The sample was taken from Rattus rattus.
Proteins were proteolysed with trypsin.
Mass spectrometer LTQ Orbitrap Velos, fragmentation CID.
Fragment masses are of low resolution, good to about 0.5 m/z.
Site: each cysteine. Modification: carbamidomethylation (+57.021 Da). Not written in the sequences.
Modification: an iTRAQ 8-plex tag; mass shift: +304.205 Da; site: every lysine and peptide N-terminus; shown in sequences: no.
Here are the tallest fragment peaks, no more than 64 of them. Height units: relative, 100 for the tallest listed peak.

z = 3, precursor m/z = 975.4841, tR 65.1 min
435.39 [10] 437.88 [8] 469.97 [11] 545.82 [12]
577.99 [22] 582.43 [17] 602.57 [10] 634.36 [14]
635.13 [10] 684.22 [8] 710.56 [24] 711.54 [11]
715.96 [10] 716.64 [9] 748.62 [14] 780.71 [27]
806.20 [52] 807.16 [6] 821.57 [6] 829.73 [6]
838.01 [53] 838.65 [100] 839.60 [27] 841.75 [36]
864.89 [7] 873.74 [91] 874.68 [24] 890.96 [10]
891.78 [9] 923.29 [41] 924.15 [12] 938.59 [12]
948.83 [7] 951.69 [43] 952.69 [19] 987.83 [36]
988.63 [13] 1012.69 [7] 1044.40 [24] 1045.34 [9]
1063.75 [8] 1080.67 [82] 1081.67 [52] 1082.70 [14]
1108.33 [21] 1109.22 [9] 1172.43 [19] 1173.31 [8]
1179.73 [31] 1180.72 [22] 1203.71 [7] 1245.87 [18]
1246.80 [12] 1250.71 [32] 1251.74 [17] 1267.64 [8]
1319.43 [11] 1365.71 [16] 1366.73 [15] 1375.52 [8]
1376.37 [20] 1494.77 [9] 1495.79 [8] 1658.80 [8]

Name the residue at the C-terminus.
Arginine (R).

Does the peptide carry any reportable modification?
Yes; oxidation on M1.

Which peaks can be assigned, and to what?
y3 at 435.39 | b5++ at 469.97 | b7++ at 577.99 | y4 at 582.43 | b8++ at 634.36 | y5 at 710.56 | y5 isotope at 711.54 | b9++ at 715.96 | b10++ at 780.71 | y6-NH3 at 821.57 | y13++ at 829.73 | b11++ at 838.01 | y6 at 838.65 | y6 isotope at 839.60 | b12++ at 873.74 | b13++ at 923.29 | b5 at 938.59 | y7 at 951.69 | y7 isotope at 952.69 | b14++ at 987.83 | b15++ at 1044.40 | y8-NH3 at 1063.75 | y8 at 1080.67 | y8 isotope at 1081.67 | b16++ at 1108.33 | b17++ at 1172.43 | y9 at 1179.73 | y9 isotope at 1180.72 | b18++ at 1245.87 | y10 at 1250.71 | y10 isotope at 1251.74 | b8 at 1267.64 | b19++ at 1319.43 | y11 at 1365.71 | y11 isotope at 1366.73 | b20++ at 1375.52 | y12 at 1494.77 | y12 isotope at 1495.79

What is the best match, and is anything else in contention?
1. M[Oxidation]NRTDSEIYEDAVELQQFFIR, probability 0.99

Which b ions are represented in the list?
b5, b7, b8, b9, b10, b11, b12, b13, b14, b15, b16, b17, b18, b19 and b20.

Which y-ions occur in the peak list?
y3, y4, y5, y6, y7, y8, y9, y10, y11, y12 and y13.

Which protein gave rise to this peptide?
Protein polybromo-1 (rCG_42310, A6KG07, Rattus norvegicus), residues 789 to 809; it is shared, with other genes numbering 1.

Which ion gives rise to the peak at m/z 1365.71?
m/z 1365.71 is labelled y11, which refers to the last 11 residues (DAVELQQFFIR), charge 1+.